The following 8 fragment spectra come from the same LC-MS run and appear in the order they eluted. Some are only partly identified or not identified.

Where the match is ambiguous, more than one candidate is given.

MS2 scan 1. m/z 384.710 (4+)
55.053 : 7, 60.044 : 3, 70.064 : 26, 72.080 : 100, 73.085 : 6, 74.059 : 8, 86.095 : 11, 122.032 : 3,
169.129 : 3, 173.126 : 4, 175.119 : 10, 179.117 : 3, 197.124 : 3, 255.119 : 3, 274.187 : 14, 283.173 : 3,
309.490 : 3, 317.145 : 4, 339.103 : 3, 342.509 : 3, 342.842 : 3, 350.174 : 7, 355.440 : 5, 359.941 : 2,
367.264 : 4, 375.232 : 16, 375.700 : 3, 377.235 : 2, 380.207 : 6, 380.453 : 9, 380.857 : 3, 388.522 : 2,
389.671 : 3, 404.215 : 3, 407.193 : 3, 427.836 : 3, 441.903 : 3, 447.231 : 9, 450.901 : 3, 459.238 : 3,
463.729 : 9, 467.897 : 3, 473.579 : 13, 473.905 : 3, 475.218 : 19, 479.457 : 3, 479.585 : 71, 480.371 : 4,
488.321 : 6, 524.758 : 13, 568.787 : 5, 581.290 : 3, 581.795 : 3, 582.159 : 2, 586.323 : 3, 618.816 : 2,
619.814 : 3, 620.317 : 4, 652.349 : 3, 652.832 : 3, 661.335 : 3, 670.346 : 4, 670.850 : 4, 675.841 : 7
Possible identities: {"VPTVNVSVVDLTVR with a calcium ion in place of two protons (+37.947 Da) (unlocalised)": "strong"}
Peak identities:
55.053 : 7 ?, 60.044 : 3 immonium S, 70.064 : 26 immonium P, 72.080 : 100 immonium V, 73.085 : 6 immonium V iso1, 74.059 : 8 immonium T, 86.095 : 11 immonium L/I, 122.032 : 3 ?,
169.129 : 3 ?, 173.126 : 4 ?, 175.119 : 10 y1, 179.117 : 3 b2-H2O, 197.124 : 3 ?, 255.119 : 3 ?, 274.187 : 14 y2, 283.173 : 3 ?,
309.490 : 3 ?, 317.145 : 4 ?, 339.103 : 3 ?, 342.509 : 3 ?, 342.842 : 3 ?, 350.174 : 7 ?, 355.440 : 5 ?, 359.941 : 2 y13++++,
367.264 : 4 ?, 375.232 : 16 y3, 375.700 : 3 ?, 377.235 : 2 ?, 380.207 : 6 precursor-H2O++++, 380.453 : 9 precursor-NH3++++, 380.857 : 3 ?, 388.522 : 2 ?,
389.671 : 3 ?, 404.215 : 3 ?, 407.193 : 3 ?, 427.836 : 3 ?, 441.903 : 3 ?, 447.231 : 9 ?, 450.901 : 3 ?, 459.238 : 3 ?,
463.729 : 9 y8++, 467.897 : 3 ?, 473.579 : 13 ?, 473.905 : 3 ?, 475.218 : 19 ?, 479.457 : 3 ?, 479.585 : 71 ?, 480.371 : 4 ?,
488.321 : 6 y4, 524.758 : 13 ?, 568.787 : 5 ?, 581.290 : 3 ?, 581.795 : 3 ?, 582.159 : 2 ?, 586.323 : 3 ?, 618.816 : 2 ?,
619.814 : 3 y11++, 620.317 : 4 y11++ iso1, 652.349 : 3 ?, 652.832 : 3 ?, 661.335 : 3 y12-H2O++, 670.346 : 4 y12++, 670.850 : 4 y12++ iso1, 675.841 : 7 ?

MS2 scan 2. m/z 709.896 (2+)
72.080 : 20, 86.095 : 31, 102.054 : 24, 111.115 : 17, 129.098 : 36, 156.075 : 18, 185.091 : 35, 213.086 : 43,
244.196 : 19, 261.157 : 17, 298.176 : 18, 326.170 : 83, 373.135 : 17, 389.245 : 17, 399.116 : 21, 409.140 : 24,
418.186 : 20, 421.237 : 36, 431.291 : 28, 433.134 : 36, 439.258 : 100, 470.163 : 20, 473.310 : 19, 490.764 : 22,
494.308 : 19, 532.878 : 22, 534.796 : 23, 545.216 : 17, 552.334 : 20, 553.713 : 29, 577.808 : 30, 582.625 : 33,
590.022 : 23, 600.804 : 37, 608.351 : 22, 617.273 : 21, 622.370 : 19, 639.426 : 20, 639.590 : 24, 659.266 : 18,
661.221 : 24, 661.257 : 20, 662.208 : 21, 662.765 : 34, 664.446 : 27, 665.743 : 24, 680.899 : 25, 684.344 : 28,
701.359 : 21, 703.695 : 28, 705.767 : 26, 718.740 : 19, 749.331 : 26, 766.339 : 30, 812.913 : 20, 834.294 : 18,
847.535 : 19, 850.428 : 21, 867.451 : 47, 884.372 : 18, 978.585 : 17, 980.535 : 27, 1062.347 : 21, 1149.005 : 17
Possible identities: {"S[+27.9949]PLLLQMNPIHK": "weak", "[+27.9949]-SPLLLQMNPIHK": "very weak"}
The doubt is over which residue is modified.
Peak identities, taking the likeliest candidate:
72.080 : 20 ?, 86.095 : 31 immonium L/I, 102.054 : 24 ?, 111.115 : 17 ?, 129.098 : 36 ?, 156.075 : 18 ?, 185.091 : 35 a2, 213.086 : 43 b2,
244.196 : 19 ?, 261.157 : 17 ?, 298.176 : 18 a3, 326.170 : 83 b3, 373.135 : 17 ?, 389.245 : 17 ?, 399.116 : 21 ?, 409.140 : 24 ?,
418.186 : 20 ?, 421.237 : 36 ?, 431.291 : 28 ?, 433.134 : 36 ?, 439.258 : 100 b4, 470.163 : 20 ?, 473.310 : 19 ?, 490.764 : 22 y8++,
494.308 : 19 y4, 532.878 : 22 ?, 534.796 : 23 ?, 545.216 : 17 ?, 552.334 : 20 b5, 553.713 : 29 ?, 577.808 : 30 ?, 582.625 : 33 ?,
590.022 : 23 ?, 600.804 : 37 ?, 608.351 : 22 y5, 617.273 : 21 ?, 622.370 : 19 ?, 639.426 : 20 ?, 639.590 : 24 ?, 659.266 : 18 ?,
661.221 : 24 ?, 661.257 : 20 ?, 662.208 : 21 ?, 662.765 : 34 ?, 664.446 : 27 ?, 665.743 : 24 ?, 680.899 : 25 ?, 684.344 : 28 ?,
701.359 : 21 ?, 703.695 : 28 ?, 705.767 : 26 ?, 718.740 : 19 ?, 749.331 : 26 ?, 766.339 : 30 ?, 812.913 : 20 ?, 834.294 : 18 ?,
847.535 : 19 ?, 850.428 : 21 y7-NH3, 867.451 : 47 y7, 884.372 : 18 ?, 978.585 : 17 ?, 980.535 : 27 y8, 1062.347 : 21 ?, 1149.005 : 17 ?

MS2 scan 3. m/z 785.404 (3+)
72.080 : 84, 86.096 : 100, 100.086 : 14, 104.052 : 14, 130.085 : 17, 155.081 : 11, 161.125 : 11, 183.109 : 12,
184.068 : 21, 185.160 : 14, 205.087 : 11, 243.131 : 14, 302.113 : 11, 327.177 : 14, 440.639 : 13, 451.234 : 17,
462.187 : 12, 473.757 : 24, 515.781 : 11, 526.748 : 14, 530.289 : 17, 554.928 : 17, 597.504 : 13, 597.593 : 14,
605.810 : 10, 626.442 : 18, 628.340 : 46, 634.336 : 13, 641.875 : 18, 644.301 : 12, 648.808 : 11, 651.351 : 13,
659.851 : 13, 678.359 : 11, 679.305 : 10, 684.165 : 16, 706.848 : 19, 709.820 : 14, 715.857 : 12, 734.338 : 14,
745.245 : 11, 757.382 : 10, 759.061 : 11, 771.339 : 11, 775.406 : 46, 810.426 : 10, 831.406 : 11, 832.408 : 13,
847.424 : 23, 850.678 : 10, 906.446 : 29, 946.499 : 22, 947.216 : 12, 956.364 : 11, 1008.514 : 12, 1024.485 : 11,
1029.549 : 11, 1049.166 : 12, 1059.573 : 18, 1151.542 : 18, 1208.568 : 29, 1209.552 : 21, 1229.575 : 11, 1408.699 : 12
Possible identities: {"K[+43.0058]DLYGNIVLSGGSTMFPGIADR": "very weak"}
Peak identities:
72.080 : 84 immonium V, 86.096 : 100 immonium L/I, 100.086 : 14 ?, 104.052 : 14 immonium M, 130.085 : 17 ?, 155.081 : 11 internal PG, 161.125 : 11 ?, 183.109 : 12 ?,
184.068 : 21 ?, 185.160 : 14 ?, 205.087 : 11 ?, 243.131 : 14 ?, 302.113 : 11 ?, 327.177 : 14 ?, 440.639 : 13 ?, 451.234 : 17 ?,
462.187 : 12 ?, 473.757 : 24 b8++, 515.781 : 11 ?, 526.748 : 14 ?, 530.289 : 17 b9++, 554.928 : 17 ?, 597.504 : 13 ?, 597.593 : 14 ?,
605.810 : 10 ?, 626.442 : 18 ?, 628.340 : 46 y6, 634.336 : 13 ?, 641.875 : 18 ?, 644.301 : 12 ?, 648.808 : 11 ?, 651.351 : 13 ?,
659.851 : 13 ?, 678.359 : 11 ?, 679.305 : 10 ?, 684.165 : 16 ?, 706.848 : 19 ?, 709.820 : 14 ?, 715.857 : 12 b14-H2O++, 734.338 : 14 b6,
745.245 : 11 ?, 757.382 : 10 ?, 759.061 : 11 ?, 771.339 : 11 ?, 775.406 : 46 y7, 810.426 : 10 ?, 831.406 : 11 ?, 832.408 : 13 ?,
847.424 : 23 b7, 850.678 : 10 ?, 906.446 : 29 y8, 946.499 : 22 b8, 947.216 : 12 ?, 956.364 : 11 ?, 1008.514 : 12 ?, 1024.485 : 11 ?,
1029.549 : 11 ?, 1049.166 : 12 ?, 1059.573 : 18 b9, 1151.542 : 18 y11, 1208.568 : 29 y12, 1209.552 : 21 ?, 1229.575 : 11 ?, 1408.699 : 12 y14

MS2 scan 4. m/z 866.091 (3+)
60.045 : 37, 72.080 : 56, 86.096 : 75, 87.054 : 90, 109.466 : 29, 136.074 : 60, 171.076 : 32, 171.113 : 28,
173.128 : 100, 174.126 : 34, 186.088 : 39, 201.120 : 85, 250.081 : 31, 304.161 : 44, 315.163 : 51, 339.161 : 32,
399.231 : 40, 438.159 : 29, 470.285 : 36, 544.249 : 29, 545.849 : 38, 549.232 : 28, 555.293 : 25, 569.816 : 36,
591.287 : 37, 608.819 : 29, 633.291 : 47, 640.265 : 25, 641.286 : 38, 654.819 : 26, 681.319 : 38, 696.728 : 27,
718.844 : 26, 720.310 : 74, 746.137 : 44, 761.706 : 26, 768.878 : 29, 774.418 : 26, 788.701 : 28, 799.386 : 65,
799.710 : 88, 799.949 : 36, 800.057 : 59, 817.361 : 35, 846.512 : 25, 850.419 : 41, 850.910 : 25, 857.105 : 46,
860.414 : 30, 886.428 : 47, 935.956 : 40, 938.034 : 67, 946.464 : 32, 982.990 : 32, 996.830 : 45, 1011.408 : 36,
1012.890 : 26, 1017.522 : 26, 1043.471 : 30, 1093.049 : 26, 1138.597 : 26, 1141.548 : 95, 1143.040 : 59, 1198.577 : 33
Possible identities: no peptide assigned

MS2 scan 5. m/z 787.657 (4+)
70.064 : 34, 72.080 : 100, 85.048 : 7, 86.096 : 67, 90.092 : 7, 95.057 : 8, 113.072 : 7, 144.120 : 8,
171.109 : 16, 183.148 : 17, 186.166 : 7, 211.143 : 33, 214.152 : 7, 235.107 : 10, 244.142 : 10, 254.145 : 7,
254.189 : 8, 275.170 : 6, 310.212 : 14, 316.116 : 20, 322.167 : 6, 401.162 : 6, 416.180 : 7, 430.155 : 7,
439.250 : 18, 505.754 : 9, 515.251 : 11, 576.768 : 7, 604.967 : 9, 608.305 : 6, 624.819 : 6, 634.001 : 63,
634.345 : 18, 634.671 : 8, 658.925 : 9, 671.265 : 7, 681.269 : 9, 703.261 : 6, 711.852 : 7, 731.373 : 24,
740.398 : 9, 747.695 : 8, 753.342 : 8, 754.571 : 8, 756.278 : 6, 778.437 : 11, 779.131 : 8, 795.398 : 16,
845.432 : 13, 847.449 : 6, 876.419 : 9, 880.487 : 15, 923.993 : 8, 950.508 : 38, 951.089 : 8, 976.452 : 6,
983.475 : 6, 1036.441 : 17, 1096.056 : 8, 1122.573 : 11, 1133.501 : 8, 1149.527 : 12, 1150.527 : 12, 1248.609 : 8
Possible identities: {"YAVIC[+57.0215]QEN[+0.9840]GLVPIVEPEILVDGPHDIEK": "weak", "YAVIC[+57.0215]Q[+0.9840]ENGLVPIVEPEILVDGPHDIEK": "very weak"}
The doubt is over which residue is modified.
Peak identities, taking the likeliest candidate:
70.064 : 34 immonium P, 72.080 : 100 immonium V, 85.048 : 7 ?, 86.096 : 67 immonium L/I, 90.092 : 7 ?, 95.057 : 8 ?, 113.072 : 7 ?, 144.120 : 8 ?,
171.109 : 16 ?, 183.148 : 17 internal PI-CO, 186.166 : 7 ?, 211.143 : 33 internal PI, 214.152 : 7 ?, 235.107 : 10 b2, 244.142 : 10 ?, 254.145 : 7 ?,
254.189 : 8 ?, 275.170 : 6 ?, 310.212 : 14 internal LVP, 316.116 : 20 ?, 322.167 : 6 ?, 401.162 : 6 ?, 416.180 : 7 ?, 430.155 : 7 internal QEN[+0.9840]G,
439.250 : 18 ?, 505.754 : 9 ?, 515.251 : 11 ?, 576.768 : 7 ?, 604.967 : 9 ?, 608.305 : 6 ?, 624.819 : 6 ?, 634.001 : 63 y17+++,
634.345 : 18 ?, 634.671 : 8 ?, 658.925 : 9 ?, 671.265 : 7 ?, 681.269 : 9 ?, 703.261 : 6 ?, 711.852 : 7 ?, 731.373 : 24 y13++,
740.398 : 9 ?, 747.695 : 8 ?, 753.342 : 8 ?, 754.571 : 8 ?, 756.278 : 6 ?, 778.437 : 11 ?, 779.131 : 8 ?, 795.398 : 16 y7,
845.432 : 13 y15++, 847.449 : 6 ?, 876.419 : 9 ?, 880.487 : 15 ?, 923.993 : 8 ?, 950.508 : 38 y17++, 951.089 : 8 ?, 976.452 : 6 ?,
983.475 : 6 ?, 1036.441 : 17 b9, 1096.056 : 8 ?, 1122.573 : 11 y10, 1133.501 : 8 ?, 1149.527 : 12 b10, 1150.527 : 12 b10 iso1, 1248.609 : 8 b11

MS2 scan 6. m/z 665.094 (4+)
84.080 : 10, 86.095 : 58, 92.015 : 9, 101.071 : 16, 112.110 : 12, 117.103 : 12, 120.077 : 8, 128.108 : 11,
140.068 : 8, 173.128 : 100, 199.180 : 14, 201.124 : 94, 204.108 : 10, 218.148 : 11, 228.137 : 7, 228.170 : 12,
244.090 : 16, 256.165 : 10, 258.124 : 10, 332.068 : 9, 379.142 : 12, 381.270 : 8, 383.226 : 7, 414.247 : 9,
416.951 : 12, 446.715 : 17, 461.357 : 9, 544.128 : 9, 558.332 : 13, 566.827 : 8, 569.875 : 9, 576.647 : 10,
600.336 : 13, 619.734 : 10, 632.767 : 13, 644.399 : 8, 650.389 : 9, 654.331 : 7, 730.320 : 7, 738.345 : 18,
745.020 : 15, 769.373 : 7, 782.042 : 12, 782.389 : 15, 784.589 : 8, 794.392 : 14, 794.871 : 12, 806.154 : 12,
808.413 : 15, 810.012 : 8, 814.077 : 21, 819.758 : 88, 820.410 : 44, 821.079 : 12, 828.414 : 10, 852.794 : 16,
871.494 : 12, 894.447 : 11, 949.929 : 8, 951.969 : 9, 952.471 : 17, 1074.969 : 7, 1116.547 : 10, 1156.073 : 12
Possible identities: not identified

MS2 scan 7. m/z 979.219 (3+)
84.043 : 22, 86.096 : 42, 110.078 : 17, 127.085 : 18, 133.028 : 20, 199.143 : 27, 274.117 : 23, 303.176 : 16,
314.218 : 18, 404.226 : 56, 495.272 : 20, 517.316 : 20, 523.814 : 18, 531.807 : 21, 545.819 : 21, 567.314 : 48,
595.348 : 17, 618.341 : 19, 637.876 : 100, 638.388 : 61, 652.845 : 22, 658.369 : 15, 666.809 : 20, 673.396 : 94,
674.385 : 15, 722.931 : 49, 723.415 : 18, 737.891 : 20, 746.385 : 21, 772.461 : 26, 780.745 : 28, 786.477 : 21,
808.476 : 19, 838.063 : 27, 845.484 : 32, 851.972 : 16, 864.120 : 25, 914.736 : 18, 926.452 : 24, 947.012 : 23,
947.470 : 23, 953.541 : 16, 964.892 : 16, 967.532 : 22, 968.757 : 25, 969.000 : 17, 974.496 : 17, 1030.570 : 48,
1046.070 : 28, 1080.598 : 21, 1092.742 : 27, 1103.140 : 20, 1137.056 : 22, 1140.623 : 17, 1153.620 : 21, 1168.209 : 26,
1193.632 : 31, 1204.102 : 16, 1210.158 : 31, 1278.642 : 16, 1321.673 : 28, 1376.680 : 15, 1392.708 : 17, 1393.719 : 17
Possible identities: no confident match

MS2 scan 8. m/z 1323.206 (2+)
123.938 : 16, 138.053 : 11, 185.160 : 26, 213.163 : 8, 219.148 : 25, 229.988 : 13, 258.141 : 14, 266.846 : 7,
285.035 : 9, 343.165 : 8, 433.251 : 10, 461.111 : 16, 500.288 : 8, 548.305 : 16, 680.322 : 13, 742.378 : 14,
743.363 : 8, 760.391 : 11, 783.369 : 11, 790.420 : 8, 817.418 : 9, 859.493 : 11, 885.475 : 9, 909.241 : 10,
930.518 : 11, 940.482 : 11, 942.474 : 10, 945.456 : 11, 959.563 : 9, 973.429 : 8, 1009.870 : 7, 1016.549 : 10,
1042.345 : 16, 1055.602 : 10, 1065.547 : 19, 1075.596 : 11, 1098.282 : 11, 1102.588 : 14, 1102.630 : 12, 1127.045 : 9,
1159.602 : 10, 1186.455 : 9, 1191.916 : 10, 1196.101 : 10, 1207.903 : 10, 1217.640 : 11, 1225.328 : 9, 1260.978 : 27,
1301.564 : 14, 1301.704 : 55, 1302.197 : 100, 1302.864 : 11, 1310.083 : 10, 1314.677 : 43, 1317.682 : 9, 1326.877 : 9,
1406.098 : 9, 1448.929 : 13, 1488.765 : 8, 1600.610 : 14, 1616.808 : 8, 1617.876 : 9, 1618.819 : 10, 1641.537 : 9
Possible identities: {"VINDK[+43.0058]FGIVEGLMTTVHSITATQK": "very weak"}
Peak identities:
123.938 : 16 ?, 138.053 : 11 ?, 185.160 : 26 ?, 213.163 : 8 b2, 219.148 : 25 ?, 229.988 : 13 ?, 258.141 : 14 y2-NH3, 266.846 : 7 ?,
285.035 : 9 ?, 343.165 : 8 ?, 433.251 : 10 ?, 461.111 : 16 ?, 500.288 : 8 ?, 548.305 : 16 y5, 680.322 : 13 ?, 742.378 : 14 b6-H2O,
743.363 : 8 b6-NH3, 760.391 : 11 b6, 783.369 : 11 ?, 790.420 : 8 ?, 817.418 : 9 b7, 859.493 : 11 ?, 885.475 : 9 y8, 909.241 : 10 ?,
930.518 : 11 b8, 940.482 : 11 b17-H2O++, 942.474 : 10 ?, 945.456 : 11 ?, 959.563 : 9 ?, 973.429 : 8 ?, 1009.870 : 7 ?, 1016.549 : 10 ?,
1042.345 : 16 ?, 1055.602 : 10 ?, 1065.547 : 19 ?, 1075.596 : 11 ?, 1098.282 : 11 ?, 1102.588 : 14 y20++, 1102.630 : 12 ?, 1127.045 : 9 ?,
1159.602 : 10 ?, 1186.455 : 9 ?, 1191.916 : 10 ?, 1196.101 : 10 ?, 1207.903 : 10 ?, 1217.640 : 11 ?, 1225.328 : 9 ?, 1260.978 : 27 ?,
1301.564 : 14 ?, 1301.704 : 55 ?, 1302.197 : 100 ?, 1302.864 : 11 ?, 1310.083 : 10 ?, 1314.677 : 43 precursor-NH3++, 1317.682 : 9 y12, 1326.877 : 9 ?,
1406.098 : 9 ?, 1448.929 : 13 ?, 1488.765 : 8 ?, 1600.610 : 14 ?, 1616.808 : 8 y15, 1617.876 : 9 ?, 1618.819 : 10 ?, 1641.537 : 9 ?

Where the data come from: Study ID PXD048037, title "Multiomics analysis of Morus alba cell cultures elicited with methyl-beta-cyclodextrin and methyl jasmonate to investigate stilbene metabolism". Origin (species): Morus alba. Experimental condition: material: suspension culture cells; extract: total protein, phenol extraction, tryptic digest. Protease for the digest: trypsin. Acquisition: CID on 6550 iFunnel Q-TOF LC/MS.